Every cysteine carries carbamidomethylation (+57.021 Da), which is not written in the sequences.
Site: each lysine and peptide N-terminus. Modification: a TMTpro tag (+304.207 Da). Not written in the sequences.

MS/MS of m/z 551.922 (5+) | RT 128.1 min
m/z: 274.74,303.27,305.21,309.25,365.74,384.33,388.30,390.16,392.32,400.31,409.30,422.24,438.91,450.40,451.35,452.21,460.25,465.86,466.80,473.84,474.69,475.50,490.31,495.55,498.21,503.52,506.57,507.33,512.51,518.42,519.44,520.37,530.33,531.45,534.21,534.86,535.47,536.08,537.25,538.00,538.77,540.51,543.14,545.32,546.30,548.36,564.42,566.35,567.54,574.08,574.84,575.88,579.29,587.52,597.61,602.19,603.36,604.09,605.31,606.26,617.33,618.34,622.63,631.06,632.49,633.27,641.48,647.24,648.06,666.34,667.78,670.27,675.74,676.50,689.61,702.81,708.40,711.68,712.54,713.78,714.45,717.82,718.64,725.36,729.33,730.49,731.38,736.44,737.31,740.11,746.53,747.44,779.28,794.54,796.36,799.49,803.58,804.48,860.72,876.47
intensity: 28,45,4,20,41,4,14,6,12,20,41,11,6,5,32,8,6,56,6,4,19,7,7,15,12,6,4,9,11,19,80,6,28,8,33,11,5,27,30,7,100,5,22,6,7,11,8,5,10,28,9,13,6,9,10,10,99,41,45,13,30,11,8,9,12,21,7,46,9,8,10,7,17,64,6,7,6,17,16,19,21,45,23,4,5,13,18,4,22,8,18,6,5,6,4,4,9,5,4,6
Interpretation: SPQISMSDIDLNLKGPK
ID confidence: 0.99
Other possibilities: none
Modified residues: only the fixed ones | Matched intensity: 29% | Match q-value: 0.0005 | Taxon: Homo sapiens
Annotated peaks:
y1: 451.35
y2: 548.36
y3: 605.31
y3(2+): 303.27
y4(2+): 519.44
y11(3+): 603.36
y12(3+): 647.24
b1: 392.32
b3: 617.33
b4: 730.49
b9(2+): 632.49
b11(2+): 746.53
b8(2+) or y5(2+): 575.88
b12(2+) or y9(2+): 803.58
y1 iso1: 452.21
y3 iso1: 606.26
b3 iso1: 618.34

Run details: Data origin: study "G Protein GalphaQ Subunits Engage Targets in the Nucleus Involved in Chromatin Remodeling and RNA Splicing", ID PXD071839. This sample is of Homo sapiens origin. Sample conditions: strain: HEK293A; material: cells; extract: streptavidin pulldown of biotinylated proteins; multiplexed conditions: Galphaq(Q209L)-TurboID, Galphaq(wild type)-TurboID, TurboID-CaaX control. Enzyme used for proteolysis: trypsin. The measurements used Orbitrap Fusion as the mass spectrometer and CID for fragmentation. Expect fragment mass errors of up to 0.5 m/z.